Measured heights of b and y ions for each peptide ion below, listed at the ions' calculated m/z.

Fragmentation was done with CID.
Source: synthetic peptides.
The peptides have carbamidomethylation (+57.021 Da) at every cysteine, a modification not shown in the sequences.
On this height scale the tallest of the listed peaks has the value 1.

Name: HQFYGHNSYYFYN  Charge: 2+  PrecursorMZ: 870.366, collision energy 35
• 266.12 → 0.02 = b2
• 296.12 → 0.05 = y2
• 385.67 → 0.01 = b6^2
• 413.19 → 0.02 = b3
• 443.19 → 0.08 = y3
• 486.21 → 0.01 = b8^2
• 554.23 → 0.01 = y8^2
• 567.74 → 0.02 = b9^2
• 576.26 → 0.03 = b4
• 606.26 → 0.06 = y4
• 633.28 → 0.01 = b5
• 649.27 → 0.33 = b10^2
• 664.27 → 0.01 = y10^2
• 722.81 → 1.00 = b11^2
• 737.81 → 0.02 = y11^2
• 769.32 → 0.03 = y5
• 770.34 → 0.07 = b6
• 801.84 → 0.04 = y12^2
• 856.35 → 0.03 = y6
• 884.38 → 0.05 = b7
• 970.39 → 0.02 = y7
• 971.41 → 0.06 = b8
• 1107.45 → 0.02 = y8
• 1134.48 → 0.17 = b9
• 1164.47 → 0.04 = y9
• 1297.54 → 0.26 = b10
• 1327.54 → 0.04 = y10
• 1444.61 → 0.13 = b11
• 1474.61 → 0.07 = y11
• 1602.66 → 0.01 = y12
• 1607.67 → 0.01 = b12

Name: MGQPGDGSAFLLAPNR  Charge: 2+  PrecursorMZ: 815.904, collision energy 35
• 289.16 → 0.01 = y2
• 317.13 → 0.06 = b3
• 386.21 → 0.26 = y3
• 414.18 → 0.01 = b4
• 451.27 → 0.01 = y8^2
• 457.25 → 0.41 = y4
• 471.20 → 0.01 = b5
• 523.29 → 0.01 = y10^2
• 570.34 → 0.15 = y5
• 586.23 → 0.08 = b6
• 609.32 → 0.01 = y12^2
• 643.25 → 0.01 = b7
• 657.84 → 1.00 = y13^2
• 683.42 → 0.11 = y6
• 721.87 → 0.07 = y14^2
• 730.28 → 0.03 = b8
• 750.38 → 0.03 = y15^2
• 801.32 → 0.04 = b9
• 830.49 → 0.10 = y7
• 901.53 → 0.06 = y8
• 948.39 → 0.04 = b10
• 988.56 → 0.04 = y9
• 1045.58 → 0.18 = y10
• 1061.47 → 0.07 = b11
• 1160.61 → 0.03 = y11
• 1174.56 → 0.28 = b12
• 1217.63 → 0.05 = y12
• 1245.59 → 0.29 = b13
• 1314.68 → 0.41 = y13
• 1342.65 → 0.01 = b14
• 1442.74 → 0.01 = y14
• 1456.69 → 0.02 = b15

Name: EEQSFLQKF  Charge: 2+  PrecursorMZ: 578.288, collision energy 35
• 166.09 → 0.11 = y1
• 259.09 → 0.11 = b2
• 268.17 → 0.01 = y4^2
• 294.18 → 1.00 = y2
• 341.70 → 0.01 = y5^2
• 385.22 → 0.04 = y6^2
• 387.15 → 0.08 = b3
• 422.24 → 0.77 = y3
• 449.25 → 0.33 = y7^2
• 474.18 → 0.04 = b4
• 495.75 → 0.66 = b8^2
• 513.77 → 0.04 = y8^2
• 535.32 → 0.92 = y4
• 621.25 → 0.12 = b5
• 682.39 → 0.43 = y5
• 734.34 → 0.20 = b6
• 769.42 → 0.67 = y6
• 862.39 → 0.42 = b7
• 897.48 → 0.25 = y7
• 990.49 → 0.22 = b8
• 1026.53 → 0.01 = y8

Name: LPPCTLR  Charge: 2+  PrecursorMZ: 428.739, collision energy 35
• 175.12 → 0.01 = y1
• 211.14 → 0.21 = b2
• 275.14 → 0.01 = y4^2
• 288.20 → 0.01 = y2
• 308.20 → 0.01 = b3
• 323.67 → 0.24 = y5^2
• 372.20 → 0.83 = y6^2
• 389.25 → 0.01 = y3
• 468.23 → 0.01 = b4
• 549.28 → 0.02 = y4
• 569.28 → 0.01 = b5
• 646.33 → 1.00 = y5
• 682.36 → 0.01 = b6
• 743.39 → 0.04 = y6

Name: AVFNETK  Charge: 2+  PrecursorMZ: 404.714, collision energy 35
• 147.11 → 0.01 = y1
• 171.11 → 0.28 = b2
• 246.13 → 0.01 = y4^2
• 248.16 → 0.03 = y2
• 318.18 → 0.02 = b3
• 319.66 → 0.06 = y5^2
• 369.20 → 0.02 = y6^2
• 377.20 → 0.01 = y3
• 432.22 → 0.01 = b4
• 491.25 → 0.07 = y4
• 561.27 → 0.02 = b5
• 638.31 → 1.00 = y5
• 662.31 → 0.01 = b6
• 737.38 → 0.01 = y6

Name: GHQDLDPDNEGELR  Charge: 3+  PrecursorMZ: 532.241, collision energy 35
• 175.12 → 0.02 = y1
• 195.09 → 0.01 = b2
• 209.13 → 0.01 = y3^2
• 219.59 → 0.01 = b4^2
• 237.64 → 0.01 = y4^2
• 276.13 → 0.01 = b5^2
• 288.20 → 0.10 = y2
• 302.16 → 0.01 = y5^2
• 323.15 → 0.01 = b3
• 333.65 → 0.12 = b6^2
• 359.18 → 0.15 = y6^2
• 416.69 → 0.01 = y7^2
• 417.25 → 0.05 = y3
• 438.17 → 0.04 = b4
• 439.69 → 0.09 = b8^2
• 465.22 → 0.05 = y8^2
• 474.27 → 0.63 = y4
• 496.71 → 0.21 = b9^2
• 522.73 → 0.09 = y9^2
• 551.26 → 0.12 = b5
• 579.28 → 0.01 = y10^2
• 589.74 → 0.03 = b11^2
• 603.31 → 0.16 = y5
• 636.79 → 0.01 = y11^2
• 654.26 → 0.06 = b12^2
• 666.28 → 1.00 = b6
• 700.82 → 0.03 = y12^2
• 710.80 → 0.07 = b13^2
• 717.35 → 0.14 = y6
• 763.34 → 0.01 = b7
• 769.35 → 0.01 = y13^2
• 832.38 → 0.03 = y7
• 878.36 → 0.10 = b8
• 929.43 → 0.06 = y8
• 992.41 → 0.01 = b9
• 1044.46 → 0.01 = y9
• 1121.45 → 0.01 = b10
• 1178.47 → 0.01 = b11
• 1307.51 → 0.01 = b12

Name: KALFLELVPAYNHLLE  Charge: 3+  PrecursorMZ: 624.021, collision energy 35
• 200.14 → 0.01 = b2
• 230.65 → 0.01 = b4^2
• 256.15 → 0.01 = y4^2
• 261.14 → 0.01 = y2
• 287.19 → 0.01 = b5^2
• 313.17 → 0.01 = y5^2
• 313.22 → 0.01 = b3
• 351.71 → 0.01 = b6^2
• 374.23 → 0.01 = y3
• 394.70 → 0.01 = y6^2
• 408.25 → 0.06 = b7^2
• 430.22 → 0.01 = y7^2
• 457.79 → 0.13 = b8^2
• 460.29 → 0.01 = b4
• 478.75 → 1.00 = y8^2
• 506.32 → 0.01 = b9^2
• 511.29 → 0.01 = y4
• 528.28 → 0.03 = y9^2
• 541.83 → 0.02 = b10^2
• 573.38 → 0.01 = b5
• 584.82 → 0.01 = y10^2
• 649.34 → 0.01 = y11^2
• 680.39 → 0.01 = b12^2
• 702.42 → 0.05 = b6
• 705.89 → 0.01 = y12^2
• 748.92 → 0.01 = b13^2
• 779.42 → 0.01 = y13^2
• 788.39 → 0.03 = y6
• 805.46 → 0.10 = b14^2
• 815.50 → 0.18 = b7
• 835.96 → 0.01 = y14^2
• 859.43 → 0.01 = y7
• 862.00 → 0.30 = b15^2
• 871.48 → 0.01 = y15^2
• 914.57 → 0.38 = b8
• 956.48 → 0.36 = y8
• 1011.62 → 0.01 = b9
• 1055.55 → 0.01 = y9
• 1082.66 → 0.01 = b10
• 1168.64 → 0.01 = y10
• 1359.77 → 0.01 = b12
• 1557.83 → 0.01 = y13

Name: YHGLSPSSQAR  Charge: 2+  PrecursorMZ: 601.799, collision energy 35
• 175.12 → 0.01 = y1
• 246.16 → 0.01 = y2
• 274.64 → 0.01 = y5^2
• 301.13 → 0.47 = b2
• 323.17 → 0.01 = y6^2
• 358.15 → 0.10 = b3
• 374.21 → 0.01 = y3
• 415.20 → 0.01 = b8^2
• 423.23 → 0.01 = y8^2
• 451.74 → 0.01 = y9^2
• 461.25 → 0.01 = y4
• 471.24 → 0.13 = b4
• 479.22 → 0.01 = b9^2
• 514.74 → 0.01 = b10^2
• 520.27 → 0.26 = y10^2
• 548.28 → 0.10 = y5
• 558.27 → 0.15 = b5
• 645.33 → 0.30 = y6
• 655.32 → 0.03 = b6
• 732.36 → 0.35 = y7
• 742.35 → 0.01 = b7
• 829.38 → 0.01 = b8
• 845.45 → 0.10 = y8
• 902.47 → 1.00 = y9
• 957.44 → 0.01 = b9
• 1028.48 → 0.01 = b10
• 1039.53 → 0.01 = y10

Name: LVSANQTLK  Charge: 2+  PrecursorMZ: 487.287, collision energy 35
• 147.11 → 0.01 = y1
• 213.16 → 0.28 = b2
• 245.16 → 0.01 = y4^2
• 260.20 → 0.04 = y2
• 300.19 → 0.03 = b3
• 302.18 → 0.01 = y5^2
• 337.70 → 0.01 = y6^2
• 361.24 → 0.02 = y3
• 371.23 → 0.02 = b4
• 381.21 → 0.06 = y7^2
• 430.75 → 0.06 = y8^2
• 603.35 → 0.09 = y5
• 613.33 → 0.01 = b6
• 674.38 → 0.06 = y6
• 714.38 → 0.01 = b7
• 761.42 → 1.00 = y7
• 827.46 → 0.02 = b8
• 860.48 → 0.02 = y8

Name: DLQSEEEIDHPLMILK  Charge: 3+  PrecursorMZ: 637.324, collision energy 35
• 187.14 → 0.01 = y3^2
• 229.12 → 0.07 = b2
• 260.20 → 0.01 = y2
• 309.21 → 0.01 = y5^2
• 357.18 → 0.07 = b3
• 373.28 → 0.01 = y3
• 426.26 → 0.04 = y7^2
• 444.21 → 0.03 = b4
• 483.78 → 0.03 = y8^2
• 504.32 → 0.01 = y4
• 540.32 → 0.07 = y9^2
• 573.25 → 0.02 = b5
• 604.84 → 0.06 = y10^2
• 647.28 → 0.01 = b11^2
• 669.36 → 0.10 = y11^2
• 702.29 → 0.01 = b6
• 703.83 → 0.01 = b12^2
• 714.46 → 0.01 = y6
• 733.88 → 0.18 = y12^2
• 769.35 → 0.02 = b13^2
• 777.40 → 0.76 = y13^2
• 825.89 → 0.01 = b14^2
• 831.34 → 0.02 = b7
• 841.43 → 1.00 = y14^2
• 851.52 → 0.01 = y7
• 882.43 → 0.01 = b15^2
• 897.97 → 0.01 = y15^2
• 944.42 → 0.04 = b8
• 966.54 → 0.01 = y8
• 1059.45 → 0.01 = b9
• 1079.63 → 0.01 = y9
• 1196.51 → 0.01 = b10
• 1208.67 → 0.01 = y10
• 1293.56 → 0.01 = b11
• 1337.71 → 0.01 = y11
• 1406.64 → 0.01 = b12
• 1466.76 → 0.01 = y12
• 1537.68 → 0.01 = b13
• 1553.79 → 0.01 = y13
• 1650.77 → 0.01 = b14

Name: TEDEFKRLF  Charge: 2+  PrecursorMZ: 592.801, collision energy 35
• 166.09 → 0.01 = y1
• 231.10 → 0.14 = b2
• 279.17 → 0.04 = y2
• 282.19 → 0.01 = y4^2
• 346.12 → 0.15 = b3
• 355.72 → 0.08 = y5^2
• 420.24 → 0.07 = y6^2
• 435.27 → 0.33 = y3
• 453.72 → 0.10 = b7^2
• 475.17 → 0.09 = b4
• 477.76 → 1.00 = y7^2
• 510.26 → 0.23 = b8^2
• 542.28 → 0.12 = y8^2
• 563.37 → 0.20 = y4
• 622.24 → 0.03 = b5
• 710.43 → 0.32 = y5
• 750.33 → 0.01 = b6
• 839.48 → 0.20 = y6
• 906.43 → 0.07 = b7
• 954.50 → 0.32 = y7
• 1019.52 → 0.01 = b8
• 1083.55 → 0.01 = y8